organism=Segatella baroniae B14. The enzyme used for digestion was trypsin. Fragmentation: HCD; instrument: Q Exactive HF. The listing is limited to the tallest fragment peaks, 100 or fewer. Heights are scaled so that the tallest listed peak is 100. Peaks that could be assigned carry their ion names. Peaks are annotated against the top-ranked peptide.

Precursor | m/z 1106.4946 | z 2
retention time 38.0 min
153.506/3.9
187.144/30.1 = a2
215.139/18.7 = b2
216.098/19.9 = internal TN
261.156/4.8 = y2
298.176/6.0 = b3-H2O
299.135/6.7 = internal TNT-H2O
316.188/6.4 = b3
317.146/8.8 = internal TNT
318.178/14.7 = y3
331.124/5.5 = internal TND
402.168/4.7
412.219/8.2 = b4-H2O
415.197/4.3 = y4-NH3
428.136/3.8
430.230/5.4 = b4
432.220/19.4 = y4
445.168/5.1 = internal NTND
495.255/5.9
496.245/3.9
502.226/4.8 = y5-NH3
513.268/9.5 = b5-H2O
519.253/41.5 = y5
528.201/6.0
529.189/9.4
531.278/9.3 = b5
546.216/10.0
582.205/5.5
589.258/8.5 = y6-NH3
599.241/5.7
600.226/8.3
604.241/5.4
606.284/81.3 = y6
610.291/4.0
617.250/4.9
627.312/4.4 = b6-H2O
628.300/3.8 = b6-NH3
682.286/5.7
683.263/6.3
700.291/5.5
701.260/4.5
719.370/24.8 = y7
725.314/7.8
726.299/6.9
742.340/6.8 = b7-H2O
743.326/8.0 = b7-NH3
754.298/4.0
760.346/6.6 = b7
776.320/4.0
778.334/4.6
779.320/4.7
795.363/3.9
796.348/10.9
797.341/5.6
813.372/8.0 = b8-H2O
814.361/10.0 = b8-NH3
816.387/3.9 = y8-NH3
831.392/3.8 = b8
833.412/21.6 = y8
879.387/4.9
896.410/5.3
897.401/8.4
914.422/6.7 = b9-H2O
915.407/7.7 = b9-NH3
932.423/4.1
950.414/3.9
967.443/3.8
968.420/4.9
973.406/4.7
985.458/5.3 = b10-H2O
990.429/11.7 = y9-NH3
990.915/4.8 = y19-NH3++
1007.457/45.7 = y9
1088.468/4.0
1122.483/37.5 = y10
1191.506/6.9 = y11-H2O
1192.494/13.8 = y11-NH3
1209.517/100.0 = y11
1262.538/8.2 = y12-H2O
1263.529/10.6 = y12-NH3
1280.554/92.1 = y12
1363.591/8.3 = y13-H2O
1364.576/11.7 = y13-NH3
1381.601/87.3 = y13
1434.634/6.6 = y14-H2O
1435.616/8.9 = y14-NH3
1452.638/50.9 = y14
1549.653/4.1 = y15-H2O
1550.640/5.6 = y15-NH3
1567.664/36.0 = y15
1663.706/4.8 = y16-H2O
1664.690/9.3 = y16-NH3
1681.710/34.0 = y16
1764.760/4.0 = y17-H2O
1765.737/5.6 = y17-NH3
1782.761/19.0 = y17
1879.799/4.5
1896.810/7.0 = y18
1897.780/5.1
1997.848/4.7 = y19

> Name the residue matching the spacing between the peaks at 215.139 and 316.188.
A gap of 101.049 fits threonine (T), residue mass 101.048.

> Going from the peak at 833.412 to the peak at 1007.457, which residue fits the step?
The difference is 174.045, which corresponds to cysteine (C) with propionamide, residue mass 174.046.

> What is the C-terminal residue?
K = lysine.

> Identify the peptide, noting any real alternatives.
TLTNTNDATASDC(+71.04)NLSSNGNK (0.90)

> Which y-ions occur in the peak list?
y2, y3, y4, y5, y6, y7, y8, y9, y10, y11, y12, y13, y14, y15, y16, y17, y18 and y19.

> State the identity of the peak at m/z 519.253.
m/z 519.253 corresponds to y5, i.e. the last 5 residues (SNGNK), charge 1+.

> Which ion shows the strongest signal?
You are looking at y11 at m/z 1209.517, which corresponds to the last 11 residues (SDCNLSSNGNK), charge 1+.